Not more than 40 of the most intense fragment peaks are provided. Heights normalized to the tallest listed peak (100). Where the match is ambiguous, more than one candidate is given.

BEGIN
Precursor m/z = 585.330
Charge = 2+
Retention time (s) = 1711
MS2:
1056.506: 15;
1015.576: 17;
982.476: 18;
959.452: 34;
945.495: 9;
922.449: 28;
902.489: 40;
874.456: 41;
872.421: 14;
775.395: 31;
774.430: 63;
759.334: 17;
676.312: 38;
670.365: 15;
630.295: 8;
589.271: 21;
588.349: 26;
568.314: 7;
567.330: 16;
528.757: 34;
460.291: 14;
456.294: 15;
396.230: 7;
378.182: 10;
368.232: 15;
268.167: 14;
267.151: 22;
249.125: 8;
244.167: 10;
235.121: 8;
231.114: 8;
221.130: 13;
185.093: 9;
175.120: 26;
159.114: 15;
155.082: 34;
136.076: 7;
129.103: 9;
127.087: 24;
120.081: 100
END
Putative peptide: GPLQWQATIR, 99%
Backbone bonds with an ion: 6 of 9
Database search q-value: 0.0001
Observed mass: 1168.645 Da
Residues whose order the peaks leave open: G1-P2, A7-I9
Peak identities: 127.087 -> a2, 155.082 -> b2, 175.120 -> y1, 268.167 -> b3, 368.232 -> a4, 396.230 -> b4, 460.291 -> y4, 588.349 -> y5, 774.430 -> y6, 902.489 -> y7, 1015.576 -> y8

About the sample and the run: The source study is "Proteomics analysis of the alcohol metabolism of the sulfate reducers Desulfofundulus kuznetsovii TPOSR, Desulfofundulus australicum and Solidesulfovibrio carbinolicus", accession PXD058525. The sample: material: cells; genotype: wild type; treatment: electron donor: methanol; dose: 20 mM; medium: sulfate basal medium with cobalt and vitamin B12; time: mid-exponential phase. Proteolysis: trypsin. Instrument = Orbitrap Exploris 480; fragmentation = HCD.